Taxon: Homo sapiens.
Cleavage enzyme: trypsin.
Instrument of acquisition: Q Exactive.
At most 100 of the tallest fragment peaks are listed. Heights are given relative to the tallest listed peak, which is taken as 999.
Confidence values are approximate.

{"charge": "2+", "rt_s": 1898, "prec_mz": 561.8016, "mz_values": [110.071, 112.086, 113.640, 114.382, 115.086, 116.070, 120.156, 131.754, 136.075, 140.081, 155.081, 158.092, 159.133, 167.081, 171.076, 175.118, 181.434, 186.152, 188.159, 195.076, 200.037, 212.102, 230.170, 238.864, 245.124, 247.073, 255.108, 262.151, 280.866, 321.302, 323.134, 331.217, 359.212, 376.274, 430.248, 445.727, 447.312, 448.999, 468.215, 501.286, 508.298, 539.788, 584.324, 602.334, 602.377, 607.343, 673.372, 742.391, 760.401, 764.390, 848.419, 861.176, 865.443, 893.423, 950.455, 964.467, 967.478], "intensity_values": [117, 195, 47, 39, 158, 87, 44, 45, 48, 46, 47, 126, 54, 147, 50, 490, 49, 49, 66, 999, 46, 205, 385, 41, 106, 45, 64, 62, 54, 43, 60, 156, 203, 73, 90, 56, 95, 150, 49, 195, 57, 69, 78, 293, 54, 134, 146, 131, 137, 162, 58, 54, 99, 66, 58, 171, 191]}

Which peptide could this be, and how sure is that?
- [TMT6plex]-EAATASTSR [99%]

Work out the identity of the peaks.
112.09 -> imm(R-NH3), 158.09 -> y1-NH3, 175.12 -> y1, 230.17 -> cleaved tag, 245.12 -> y2-NH3, 262.15 -> y2, 331.22 -> a1, 359.21 -> b1, 430.25 -> b2, 501.29 -> b3, 584.32 -> b4-H2O, 602.33 -> b4, 673.37 -> b5, 742.39 -> b6-H2O, 760.40 -> b6, 764.39 -> y8